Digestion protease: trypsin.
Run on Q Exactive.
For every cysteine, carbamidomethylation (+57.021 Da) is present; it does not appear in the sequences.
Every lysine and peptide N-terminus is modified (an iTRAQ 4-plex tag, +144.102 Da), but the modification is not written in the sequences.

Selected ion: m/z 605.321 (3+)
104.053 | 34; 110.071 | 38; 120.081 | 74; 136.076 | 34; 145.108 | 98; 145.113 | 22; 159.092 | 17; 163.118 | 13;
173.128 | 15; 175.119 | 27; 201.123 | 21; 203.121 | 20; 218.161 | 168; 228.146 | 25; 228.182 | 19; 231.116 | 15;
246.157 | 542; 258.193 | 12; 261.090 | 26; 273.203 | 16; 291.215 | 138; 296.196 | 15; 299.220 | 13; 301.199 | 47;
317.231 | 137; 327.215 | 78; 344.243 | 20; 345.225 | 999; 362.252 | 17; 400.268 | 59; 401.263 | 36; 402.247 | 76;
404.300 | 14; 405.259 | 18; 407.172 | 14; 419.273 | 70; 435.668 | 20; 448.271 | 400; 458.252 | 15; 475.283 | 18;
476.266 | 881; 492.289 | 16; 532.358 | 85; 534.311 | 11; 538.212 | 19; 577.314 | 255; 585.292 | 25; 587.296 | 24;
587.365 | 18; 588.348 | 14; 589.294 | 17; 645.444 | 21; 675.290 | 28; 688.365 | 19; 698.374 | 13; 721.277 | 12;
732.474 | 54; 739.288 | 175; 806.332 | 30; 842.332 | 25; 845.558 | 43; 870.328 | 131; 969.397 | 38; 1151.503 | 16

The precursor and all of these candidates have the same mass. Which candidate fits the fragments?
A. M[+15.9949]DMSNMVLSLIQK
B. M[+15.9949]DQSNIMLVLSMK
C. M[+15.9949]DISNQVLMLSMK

A

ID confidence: highly likely
Labelled peaks:
739.29 → b5
291.22 → y1
870.33 → b6
145.11 → intact tag
532.36 → y3
402.25 → y2-NH3
419.27 → y2
732.47 → y5
845.56 → y6
969.40 → b7
401.26 → y2-H2O
104.05 → imm. M
806.33 → b6-CH4SO
675.29 → b5-CH4SO
842.33 → a6
645.44 → y4
538.21 → b3
1151.50 → b9-H2O
273.20 → y1-H2O
407.17 → b2
721.28 → b5-H2O